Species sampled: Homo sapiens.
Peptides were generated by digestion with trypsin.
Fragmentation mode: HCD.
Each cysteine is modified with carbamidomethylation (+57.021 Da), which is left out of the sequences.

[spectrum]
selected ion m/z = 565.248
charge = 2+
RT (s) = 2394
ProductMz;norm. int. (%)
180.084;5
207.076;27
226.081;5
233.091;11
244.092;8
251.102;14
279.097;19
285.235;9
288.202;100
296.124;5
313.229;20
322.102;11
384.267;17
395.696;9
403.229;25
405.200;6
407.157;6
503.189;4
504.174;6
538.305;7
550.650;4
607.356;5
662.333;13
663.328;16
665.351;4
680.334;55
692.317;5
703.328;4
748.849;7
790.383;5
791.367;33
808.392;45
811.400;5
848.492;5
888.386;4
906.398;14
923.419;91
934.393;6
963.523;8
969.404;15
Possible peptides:
1) (+43.01)-YDQNYDIR - 99%
Modified residues: carbamylation on the N-terminus; Calculated monoisotopic mass: 1128.4836 Da; Order taken from the database: N4-Y5, I7-R8
Annotated peaks: 207.08 [b1] | 244.09 [int(DQ)] | 251.10 [int(YD-CO)] | 279.10 [int(YD)] | 288.20 [y2] | 322.10 [b2] | 395.70 [y6-H2O++] | 403.23 [y3] | 680.33 [y5] | 790.38 [y6-H2O] | 791.37 [y6-NH3] | 808.39 [y6] | 906.40 [y7-NH3] | 923.42 [y7]